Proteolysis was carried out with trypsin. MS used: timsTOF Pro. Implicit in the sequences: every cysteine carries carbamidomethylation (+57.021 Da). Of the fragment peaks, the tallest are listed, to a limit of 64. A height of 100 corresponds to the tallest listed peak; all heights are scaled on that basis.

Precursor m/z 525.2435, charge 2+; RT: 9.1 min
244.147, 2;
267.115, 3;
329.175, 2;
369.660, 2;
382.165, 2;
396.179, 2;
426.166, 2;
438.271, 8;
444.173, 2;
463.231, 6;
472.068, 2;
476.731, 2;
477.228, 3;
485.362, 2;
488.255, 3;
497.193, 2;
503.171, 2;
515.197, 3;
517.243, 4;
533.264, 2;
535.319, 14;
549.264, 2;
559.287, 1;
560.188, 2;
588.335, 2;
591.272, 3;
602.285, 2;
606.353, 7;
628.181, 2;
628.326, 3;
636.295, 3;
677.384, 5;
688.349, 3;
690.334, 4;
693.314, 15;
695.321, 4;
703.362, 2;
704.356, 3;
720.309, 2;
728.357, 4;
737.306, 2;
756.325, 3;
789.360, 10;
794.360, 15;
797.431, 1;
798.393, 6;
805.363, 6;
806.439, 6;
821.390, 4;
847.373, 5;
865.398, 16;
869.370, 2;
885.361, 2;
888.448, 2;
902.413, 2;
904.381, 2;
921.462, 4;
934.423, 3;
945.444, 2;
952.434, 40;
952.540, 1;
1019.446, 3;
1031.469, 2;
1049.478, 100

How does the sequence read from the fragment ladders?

The precursor is at m/z 525.2435, its charge is 2+, and its neutral mass is 1048.472 Da.

In the y series, reading runs from the C-terminus and begins at water plus a proton (19.018):
y? 549.264: +530.246 = a gap that this step does not resolve
y? 636.295: +87.031 = S
y? 693.314: +57.019 = G
y? 794.360: +101.046 = T
y? 865.398: +71.038 = A
y? 952.434: +87.036 = S
Subtracting the last y ion from MH+: 97.05 = P

From these steps alone: PSATGS[530.246 Da].

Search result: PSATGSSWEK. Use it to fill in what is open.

SWEK accounts for the 530.246 gap (calc. 530.249).
Whole peptide: calculated 1048.483 Da, measured 1048.472.

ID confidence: 0.99
Annotated peaks:
mz,ion
396.179,b5-H2O
549.264,y4
636.295,y5
693.314,y6
756.325,b8-H2O
794.360,y7
865.398,y8
885.361,b9-H2O
934.423,y9-H2O
952.434,y9
1049.478,prec